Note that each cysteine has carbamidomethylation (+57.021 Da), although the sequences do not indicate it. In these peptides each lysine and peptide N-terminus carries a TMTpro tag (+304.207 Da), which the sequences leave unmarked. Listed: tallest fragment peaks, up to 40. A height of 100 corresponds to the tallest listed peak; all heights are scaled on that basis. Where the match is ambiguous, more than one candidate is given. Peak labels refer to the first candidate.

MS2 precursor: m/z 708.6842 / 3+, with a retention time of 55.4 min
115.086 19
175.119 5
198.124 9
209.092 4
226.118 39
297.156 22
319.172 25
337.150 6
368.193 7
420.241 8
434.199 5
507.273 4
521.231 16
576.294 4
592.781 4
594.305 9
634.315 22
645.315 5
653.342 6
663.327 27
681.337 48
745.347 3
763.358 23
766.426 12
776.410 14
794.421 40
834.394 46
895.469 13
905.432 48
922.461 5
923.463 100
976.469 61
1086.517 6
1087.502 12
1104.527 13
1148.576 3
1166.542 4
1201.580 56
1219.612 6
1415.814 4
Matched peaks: y1 (175.119) | int PQ-CO (198.124) | y4-NH3++ (209.092) | int PQ (226.118) | int PQA (297.156) | y3 (319.172) | int PQAA (368.193) | b1 (420.241) | y4 (434.199) | b2 (507.273) | y5 (521.231) | b3-H2O (576.294) | y12-NH3++ (592.781) | b3 (594.305) | y6 (634.315) | a4 (653.342) | b4-H2O (663.327) | b4 (681.337) | y7-H2O (745.347) | y7 (763.358) | a5 (766.426) | b5-H2O (776.410) | b5 (794.421) | y8 (834.394) | a6 (895.469) | y9 (905.432) | b6 (923.463) | y10 (976.469) | y11-H2O (1086.517) | y11-NH3 (1087.502) | y11 (1104.527) | b8 (1148.576) | y12 (1201.580) | b9 (1219.612)
Peptide matches:
1) DSSSLEPQAAAELSDSGR 0.99
Calculated mass: 2123.0303 Da
Precursor mass error: +0.2 ppm
Cleavages seen: 16 of 17
Protein: (E3-independent) E2 ubiquitin-conjugating enzyme (Ube2o, A0A8I6A0W6)
Taxon: Rattus norvegicus

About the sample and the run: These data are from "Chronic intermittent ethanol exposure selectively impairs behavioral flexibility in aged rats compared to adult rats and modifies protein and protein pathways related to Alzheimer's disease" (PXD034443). The analysed material came from Rattus norvegicus. Digestion protease: trypsin. Analysis was carried out on Q Exactive HF.